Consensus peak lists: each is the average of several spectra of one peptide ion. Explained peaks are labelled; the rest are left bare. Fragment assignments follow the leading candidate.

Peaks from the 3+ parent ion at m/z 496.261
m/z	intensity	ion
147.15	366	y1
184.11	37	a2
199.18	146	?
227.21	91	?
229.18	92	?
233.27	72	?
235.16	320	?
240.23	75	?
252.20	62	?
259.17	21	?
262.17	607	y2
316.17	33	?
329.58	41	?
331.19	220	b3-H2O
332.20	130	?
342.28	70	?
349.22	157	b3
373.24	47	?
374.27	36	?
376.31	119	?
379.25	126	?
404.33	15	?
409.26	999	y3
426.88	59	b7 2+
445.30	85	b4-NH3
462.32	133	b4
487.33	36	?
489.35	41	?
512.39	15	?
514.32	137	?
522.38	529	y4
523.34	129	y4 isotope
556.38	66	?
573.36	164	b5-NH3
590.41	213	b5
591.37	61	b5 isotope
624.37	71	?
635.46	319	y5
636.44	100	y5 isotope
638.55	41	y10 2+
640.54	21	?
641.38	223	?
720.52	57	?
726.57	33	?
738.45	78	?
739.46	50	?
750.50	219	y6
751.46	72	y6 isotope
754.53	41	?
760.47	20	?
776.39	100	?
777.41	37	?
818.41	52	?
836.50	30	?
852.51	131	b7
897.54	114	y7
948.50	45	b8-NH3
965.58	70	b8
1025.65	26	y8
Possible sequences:
1. NPHIQFDLIFDK (confidence 0.99)
Mods: none | Molecular formula: C70H103N17O19 | Bond coverage: 10 of 11 | Order not shown by the fragments: N1-P2

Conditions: The specimen is from Zea mays. The method of fragmentation was HCD. MS2 resolution: low (0.5 m/z tolerance).